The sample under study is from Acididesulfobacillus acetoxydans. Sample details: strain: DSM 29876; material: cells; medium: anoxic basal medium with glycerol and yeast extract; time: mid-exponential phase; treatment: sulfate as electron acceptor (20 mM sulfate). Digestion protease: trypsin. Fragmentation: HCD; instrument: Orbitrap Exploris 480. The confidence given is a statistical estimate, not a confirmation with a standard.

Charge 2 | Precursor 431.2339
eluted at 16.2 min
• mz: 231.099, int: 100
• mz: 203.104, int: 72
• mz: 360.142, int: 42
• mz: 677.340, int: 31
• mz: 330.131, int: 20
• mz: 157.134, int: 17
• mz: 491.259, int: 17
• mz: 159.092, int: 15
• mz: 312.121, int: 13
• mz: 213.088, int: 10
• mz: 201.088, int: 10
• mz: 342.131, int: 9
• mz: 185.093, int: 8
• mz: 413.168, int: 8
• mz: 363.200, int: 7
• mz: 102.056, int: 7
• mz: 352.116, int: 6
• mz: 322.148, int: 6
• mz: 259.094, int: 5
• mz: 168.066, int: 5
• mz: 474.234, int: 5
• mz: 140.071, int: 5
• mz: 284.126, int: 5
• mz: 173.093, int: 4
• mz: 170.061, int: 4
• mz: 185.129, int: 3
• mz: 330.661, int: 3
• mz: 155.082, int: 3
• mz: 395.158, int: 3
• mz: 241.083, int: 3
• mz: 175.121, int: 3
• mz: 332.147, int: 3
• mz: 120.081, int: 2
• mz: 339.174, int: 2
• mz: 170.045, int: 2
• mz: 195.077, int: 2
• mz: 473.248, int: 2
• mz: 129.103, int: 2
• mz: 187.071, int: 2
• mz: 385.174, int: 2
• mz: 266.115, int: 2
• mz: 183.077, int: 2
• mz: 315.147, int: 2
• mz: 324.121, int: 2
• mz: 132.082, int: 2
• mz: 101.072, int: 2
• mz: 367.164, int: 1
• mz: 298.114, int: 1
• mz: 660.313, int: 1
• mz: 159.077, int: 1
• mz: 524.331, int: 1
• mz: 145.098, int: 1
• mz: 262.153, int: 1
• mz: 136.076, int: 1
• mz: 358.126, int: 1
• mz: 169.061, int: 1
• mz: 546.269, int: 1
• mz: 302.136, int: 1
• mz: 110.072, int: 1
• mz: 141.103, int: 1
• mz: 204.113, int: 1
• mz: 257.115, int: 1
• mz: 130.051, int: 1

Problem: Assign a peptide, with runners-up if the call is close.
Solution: ALWQTSR - very high, 99%

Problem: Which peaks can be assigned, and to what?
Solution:
101.072,Q immonium
157.134,a2
159.092,W immonium
175.121,y1
185.129,b2
262.153,y2
330.661,y5-NH3^2
339.174,y5^2
363.200,y3
473.248,y4-H2O
474.234,y4-NH3
491.259,y4
660.313,y5-NH3
677.340,y5

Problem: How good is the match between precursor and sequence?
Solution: The error is +3.2 ppm relative to the theoretical m/z of 431.2325.

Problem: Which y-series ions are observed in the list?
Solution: y1, y2, y3, y4 and y5.

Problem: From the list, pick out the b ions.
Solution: b2.